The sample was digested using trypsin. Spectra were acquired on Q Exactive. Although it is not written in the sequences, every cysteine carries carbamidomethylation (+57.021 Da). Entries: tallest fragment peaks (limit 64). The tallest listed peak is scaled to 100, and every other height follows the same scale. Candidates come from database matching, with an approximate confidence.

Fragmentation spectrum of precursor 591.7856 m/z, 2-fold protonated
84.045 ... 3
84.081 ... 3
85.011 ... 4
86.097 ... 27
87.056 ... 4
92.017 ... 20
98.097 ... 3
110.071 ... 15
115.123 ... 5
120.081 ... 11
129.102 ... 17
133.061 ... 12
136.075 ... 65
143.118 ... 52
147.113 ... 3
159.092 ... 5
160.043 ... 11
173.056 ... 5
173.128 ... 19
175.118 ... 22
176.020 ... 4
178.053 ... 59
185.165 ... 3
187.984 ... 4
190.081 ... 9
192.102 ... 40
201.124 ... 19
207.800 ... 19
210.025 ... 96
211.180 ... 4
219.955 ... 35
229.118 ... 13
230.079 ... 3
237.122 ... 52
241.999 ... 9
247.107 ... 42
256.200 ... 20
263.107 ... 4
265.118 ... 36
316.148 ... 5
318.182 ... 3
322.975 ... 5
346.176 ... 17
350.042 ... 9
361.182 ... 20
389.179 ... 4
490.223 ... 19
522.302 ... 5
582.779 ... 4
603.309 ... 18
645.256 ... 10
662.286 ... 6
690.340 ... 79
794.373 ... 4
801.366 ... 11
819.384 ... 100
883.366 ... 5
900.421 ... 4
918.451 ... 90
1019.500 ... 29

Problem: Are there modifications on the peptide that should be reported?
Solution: No.

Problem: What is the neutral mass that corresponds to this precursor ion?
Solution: Applying (m/z − 1.00728) × 2 yields 1181.557 Da.

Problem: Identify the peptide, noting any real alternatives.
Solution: YTVESIEGER
Chance of being right: 99%

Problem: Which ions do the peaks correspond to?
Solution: 175.118 -> y1; 361.182 -> y3; 490.223 -> y4; 603.309 -> y5; 690.340 -> y6; 819.384 -> y7; 918.451 -> y8; 1019.500 -> y9; 265.118 -> b2; 801.366 -> y7-H2O; 247.107 -> b2-H2O; 346.176 -> b3-H2O; 237.122 -> a2; 582.779 -> p-H2O^2; 173.128 -> TV-CO internal; 201.124 -> TV internal; 229.118 -> VE internal; 316.148 -> VES internal; 84.045 -> E-H2O immonium; 86.097 -> L/I immonium; 136.075 -> Y immonium

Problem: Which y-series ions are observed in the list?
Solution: y1, y3, y4, y5, y6, y7, y8 and y9.

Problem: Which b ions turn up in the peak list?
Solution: b2.

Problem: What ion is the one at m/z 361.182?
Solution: What appears at m/z 361.182 is y3, namely the last 3 residues (GER), charge 1+.